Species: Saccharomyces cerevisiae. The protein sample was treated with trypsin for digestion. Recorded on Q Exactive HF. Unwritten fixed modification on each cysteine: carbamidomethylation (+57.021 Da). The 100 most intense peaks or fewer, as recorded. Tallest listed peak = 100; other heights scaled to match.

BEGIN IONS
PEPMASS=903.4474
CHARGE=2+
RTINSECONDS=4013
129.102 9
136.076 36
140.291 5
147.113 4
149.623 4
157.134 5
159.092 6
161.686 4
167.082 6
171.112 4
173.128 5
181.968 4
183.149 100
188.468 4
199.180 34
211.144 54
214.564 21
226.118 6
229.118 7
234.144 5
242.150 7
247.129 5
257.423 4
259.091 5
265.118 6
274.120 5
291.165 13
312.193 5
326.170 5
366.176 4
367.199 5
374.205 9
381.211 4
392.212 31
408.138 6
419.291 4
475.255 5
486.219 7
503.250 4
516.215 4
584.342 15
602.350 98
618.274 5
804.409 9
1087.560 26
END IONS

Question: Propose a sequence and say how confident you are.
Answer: PIYEDTPSVSDPLTGSK
ID confidence: 90%
Competing matches: none

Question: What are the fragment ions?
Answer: y1-18 129.102, Imm-Y 136.076, y1 147.113, a2 183.149, b2 211.144, y2 234.144, y3 291.165, int(PLT) 312.193, int(DPL) 326.170, b3 374.205, y4 392.212, int(YED) 408.138, a4 475.255, int(PSVSD) 486.219, b4 503.250, y6-18 584.342, y6 602.350, b5 618.274, y8 804.409, y11 1087.560

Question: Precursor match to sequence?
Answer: m/z calculated: 903.4438. Resulting error: +4.0 ppm.

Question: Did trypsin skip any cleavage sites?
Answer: Zero missed sites.

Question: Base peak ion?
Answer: Ion a2 is the peak at m/z 183.149: the first 2 residues (PI), charge 1+, minus CO.